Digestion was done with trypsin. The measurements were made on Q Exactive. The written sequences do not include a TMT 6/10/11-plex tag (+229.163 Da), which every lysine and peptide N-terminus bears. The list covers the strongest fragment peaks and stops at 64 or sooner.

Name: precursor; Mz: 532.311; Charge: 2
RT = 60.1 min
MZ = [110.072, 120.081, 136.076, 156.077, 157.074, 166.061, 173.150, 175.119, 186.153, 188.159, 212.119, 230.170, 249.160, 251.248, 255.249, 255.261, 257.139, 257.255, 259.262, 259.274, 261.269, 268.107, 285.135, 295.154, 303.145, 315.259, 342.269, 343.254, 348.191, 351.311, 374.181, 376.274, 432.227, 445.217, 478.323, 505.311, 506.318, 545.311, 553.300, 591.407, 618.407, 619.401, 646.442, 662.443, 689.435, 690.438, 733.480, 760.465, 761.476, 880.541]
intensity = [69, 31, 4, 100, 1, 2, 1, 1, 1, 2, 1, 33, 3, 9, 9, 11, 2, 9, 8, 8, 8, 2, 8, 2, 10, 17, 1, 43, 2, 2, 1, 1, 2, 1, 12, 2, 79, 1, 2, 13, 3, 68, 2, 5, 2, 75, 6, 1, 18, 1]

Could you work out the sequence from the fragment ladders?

The precursor sits at m/z 532.311 with charge 2+, so the neutral mass is 1062.607 Da.

Starting from water plus a proton (19.018), the y series reads from the C-terminus:
y1 156.077: +137.059 = H
y2 303.145: +147.068 = F
y3 374.181: +71.036 = A
y4 445.217: +71.036 = A
What remains between the final y ion and the whole peptide (MH+)? 618.40 = a gap, left open

b series, reading in from the N-terminus, initial value a proton (1.007):
b1 343.254: +342.247 = L/I with the terminal +229.16
b2 506.318: +163.064 = Y
b3 619.401: +113.083 = L/I
b4 690.438: +71.037 = A
b5 761.476: +71.038 = A
Step from the last b ion to MH+ less water: 284.13 = tentatively F + H, order unknown

The matched sequence, LYIAAFH, has a theoretical mass of 1062.607 Da. The mass differences alone cannot distinguish L from I.

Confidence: 0.98
Peak labels:
mz,ion
156.077,y1
303.145,y2
374.181,y3
445.217,y4
343.254,b1
506.318,b2
619.401,b3
690.438,b4
761.476,b5
285.135,y2-H2O
315.259,a1
478.323,a2
591.407,a3
662.443,a4
733.480,a5
348.191,internal YIA
110.072,H immonium
120.081,F immonium
136.076,Y immonium
230.170,whole tag